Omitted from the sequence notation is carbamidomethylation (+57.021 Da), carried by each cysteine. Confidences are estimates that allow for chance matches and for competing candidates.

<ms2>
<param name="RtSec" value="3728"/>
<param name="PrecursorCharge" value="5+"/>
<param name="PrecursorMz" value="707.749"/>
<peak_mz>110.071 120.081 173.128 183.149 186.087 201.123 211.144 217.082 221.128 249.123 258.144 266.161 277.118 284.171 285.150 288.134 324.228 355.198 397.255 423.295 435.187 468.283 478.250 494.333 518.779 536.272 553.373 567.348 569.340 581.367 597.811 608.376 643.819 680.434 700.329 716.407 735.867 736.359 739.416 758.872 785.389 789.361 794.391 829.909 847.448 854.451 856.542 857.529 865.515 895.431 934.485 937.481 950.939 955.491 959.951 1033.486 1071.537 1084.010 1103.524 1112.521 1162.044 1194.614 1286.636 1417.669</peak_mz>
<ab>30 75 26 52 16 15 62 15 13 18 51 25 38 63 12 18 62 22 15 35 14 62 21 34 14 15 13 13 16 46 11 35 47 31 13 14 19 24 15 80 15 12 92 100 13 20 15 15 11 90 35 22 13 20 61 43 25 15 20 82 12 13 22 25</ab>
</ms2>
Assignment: SGIPIIVANMDTVGTFEMAAVMSQHSMFTAIHK, probability 99%
Chemical formula: C155H248N40O46S4
Monoisotopic mass: 3533.7179 Da
Share of listed intensity explained: 87%
Organism: Homo sapiens
Neutral mass: 3533.709 Da
Matched peaks:
y2	284.171
y3	397.255
y5	569.340
y6	716.407
y7	847.448
y8	934.485
y9	1071.537
y9++	536.272
y11	1286.636
y11++	643.819
y12	1417.669
y13++	758.872
y14++	794.391
y15++	829.909
y16++	895.431
y17++	959.951
y18++	1033.486
y19++	1084.010
y20++	1112.521
y21++	1162.044
b3	258.144
b4	355.198
b5	468.283
b6	581.367
b7	680.434
b9	865.515
y2-H2O	266.161
y12-H2O++	700.329
y14-H2O++	785.389
y17-H2O++	950.939
y20-H2O++	1103.524
b12-H2O	1194.614
a6	553.373
internal TV-CO	173.128
internal IP-CO	183.149
internal AN	186.087
internal TV	201.123
internal IP	211.144
internal DT	217.082
internal TF-CO	221.128
internal TF	249.123
internal FE	277.118
internal IPI	324.228
internal PIIV	423.295
internal GTFE	435.187
internal PIIVA	494.333
internal PIIVAN	608.376
imm. H	110.071
imm. F	120.081

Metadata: Sample origin: Homo sapiens. Precursors were fragmented using HCD.